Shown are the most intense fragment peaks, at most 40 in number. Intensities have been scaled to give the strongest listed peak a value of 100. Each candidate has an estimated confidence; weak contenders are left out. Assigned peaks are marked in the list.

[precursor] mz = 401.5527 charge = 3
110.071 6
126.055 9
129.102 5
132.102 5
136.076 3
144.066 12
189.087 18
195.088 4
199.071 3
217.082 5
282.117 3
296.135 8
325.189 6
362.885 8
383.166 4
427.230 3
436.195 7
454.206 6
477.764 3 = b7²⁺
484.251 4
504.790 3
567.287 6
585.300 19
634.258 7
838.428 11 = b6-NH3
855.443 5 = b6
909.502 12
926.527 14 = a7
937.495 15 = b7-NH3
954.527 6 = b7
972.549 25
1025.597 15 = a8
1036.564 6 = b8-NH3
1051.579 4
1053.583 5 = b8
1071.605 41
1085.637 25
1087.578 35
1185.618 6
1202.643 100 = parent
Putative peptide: RERERQVVM (high)
Mods: none; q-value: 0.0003; Protein match: Importin-4 (IPO4, Q8TEX9); Location: 761-769; Taxon: Homo sapiens

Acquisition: The sample was sourced from Homo sapiens. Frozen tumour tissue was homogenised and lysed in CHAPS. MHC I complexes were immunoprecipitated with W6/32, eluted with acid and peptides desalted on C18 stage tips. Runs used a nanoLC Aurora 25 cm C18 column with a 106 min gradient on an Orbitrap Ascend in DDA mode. Sample conditions: material: primary tumor tissue (colon); clinical group: colorectal adenocarcinoma; extract: HLA class I peptides (W6/32 immunoprecipitation). Which protease was used? None; the peptides were measured undigested. Run on Orbitrap Ascend.